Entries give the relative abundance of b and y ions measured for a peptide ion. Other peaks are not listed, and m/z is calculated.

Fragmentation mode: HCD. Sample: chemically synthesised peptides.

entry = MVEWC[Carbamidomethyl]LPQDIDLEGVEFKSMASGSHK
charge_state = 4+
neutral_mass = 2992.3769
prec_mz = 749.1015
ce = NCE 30
147.113 = 15% y1
231.116 = 37% b2
284.172 = 10% y2
360.159 = 40% b3
428.225 = 14% y4
515.257 = 20% y5
540.269 = 12% y10^2
546.238 = 19% b4
586.294 = 20% y6
604.790 = 11% y11^2
654.324 = 15% y12^2
682.835 = 58% y13^2
706.269 = 32% b5
725.684 = 75% y20^3
747.356 = 45% y14^2
763.379 = 9% y21^3
803.898 = 37% y15^2
819.353 = 51% b6
861.412 = 100% y16^2
917.954 = 27% y17^2
932.462 = 20% y9
975.467 = 35% y18^2
1079.530 = 34% y10
1088.023 = 53% y20^2
1159.491 = 9% b9
1208.573 = 24% y11
1364.663 = 15% y13
//

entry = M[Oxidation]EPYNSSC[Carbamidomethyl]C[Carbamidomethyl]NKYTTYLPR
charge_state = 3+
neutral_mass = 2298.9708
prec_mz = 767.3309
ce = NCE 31
175.119 = 8% y1
272.172 = 30% y2
277.085 = 31% b2
385.256 = 11% y3
548.319 = 11% y4
649.367 = 15% y5
738.342 = 4% y11^2
750.414 = 43% y6
781.858 = 12% y12^2
825.374 = 23% y13^2
882.396 = 32% y14^2
913.478 = 38% y7
963.927 = 25% y15^2
1012.454 = 100% y16^2
1041.573 = 3% y8
1155.616 = 4% y9
1315.646 = 3% y10
//

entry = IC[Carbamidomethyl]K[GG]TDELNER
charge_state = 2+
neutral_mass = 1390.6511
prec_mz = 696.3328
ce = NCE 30
175.119 = 11% y1
274.122 = 26% b2
304.162 = 6% y2
418.204 = 17% y3
516.260 = 17% b3
531.289 = 15% y4
559.775 = 23% y8^2
617.308 = 4% b4
639.791 = 100% y9^2
660.331 = 25% y5
775.358 = 36% y6
876.406 = 97% y7
1118.544 = 74% y8
1278.574 = 14% y9
//

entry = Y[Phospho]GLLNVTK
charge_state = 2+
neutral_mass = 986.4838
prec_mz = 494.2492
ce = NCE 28
147.113 = 34% y1
248.160 = 58% y2
301.058 = 37% b2
344.224 = 3% y6^2
347.229 = 22% y3
414.142 = 38% b3
461.272 = 72% y4
527.227 = 6% b4
574.356 = 100% y5
641.269 = 5% b5
687.440 = 36% y6
740.338 = 10% b6
744.461 = 58% y7
841.386 = 1% b7
//

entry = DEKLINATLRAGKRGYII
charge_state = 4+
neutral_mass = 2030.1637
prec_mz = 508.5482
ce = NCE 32
132.102 = 99% y1
245.077 = 21% b2
245.186 = 7% y2
357.195 = 6% b6^2
373.172 = 16% b3
403.748 = 3% y7^2
408.249 = 2% y3
416.591 = 1% y11^3
440.270 = 9% y12^3
465.271 = 2% y4
478.284 = 5% y13^3
486.256 = 53% b4
515.979 = 6% y14^3
517.317 = 3% y9^2
522.974 = 1% b14^3
541.981 = 1% b15^3
553.674 = 8% y15^3
573.859 = 21% y10^2
599.340 = 22% b5
613.349 = 5% b11^2
624.383 = 59% y11^2
634.030 = 100% b17^3
639.386 = 2% y17^3
659.901 = 57% y12^2
713.383 = 7% b6
716.923 = 69% y13^2
773.465 = 17% y14^2
784.420 = 2% b7
830.007 = 9% y15^2
894.000 = 3% b16^2
//

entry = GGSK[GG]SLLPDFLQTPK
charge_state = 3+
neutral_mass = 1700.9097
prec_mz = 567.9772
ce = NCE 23
244.166 = 2% y2
322.672 = 2% b6^2
345.213 = 2% y3
379.214 = 6% b7^2
444.220 = 1% b4
473.256 = 100% y8^2
529.798 = 5% y9^2
558.788 = 2% b10^2
586.356 = 4% y5
644.336 = 22% b6
729.883 = 1% b13^2
733.424 = 6% y6
750.925 = 1% y12^2
757.420 = 43% b7
794.441 = 1% y13^2
848.451 = 6% y7
945.504 = 40% y8
969.500 = 1% b9
//

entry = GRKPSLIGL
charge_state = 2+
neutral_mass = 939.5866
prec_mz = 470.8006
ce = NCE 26
132.102 = 7% y1
189.123 = 29% y2
214.130 = 3% b2
302.207 = 13% y3
320.200 = 14% b6^2
342.225 = 5% b3
376.742 = 100% b7^2
405.253 = 25% b8^2
415.292 = 2% y4
526.310 = 5% b5
599.376 = 2% y6
639.394 = 52% b6
727.471 = 2% y7
752.478 = 34% b7
809.499 = 11% b8
//

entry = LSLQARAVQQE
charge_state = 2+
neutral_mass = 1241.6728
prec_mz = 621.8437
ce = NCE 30
148.060 = 23% y1
201.123 = 37% b2
276.119 = 37% y2
370.724 = 3% b7^2
404.178 = 11% y3
420.259 = 6% b8^2
484.288 = 11% b9^2
548.317 = 6% b10^2
669.404 = 14% b6
730.384 = 14% y6
740.441 = 14% b7
801.421 = 40% y7
839.510 = 69% b8
929.480 = 40% y8
967.568 = 100% b9
1042.564 = 20% y9
1095.627 = 9% b10
1129.596 = 17% y10
//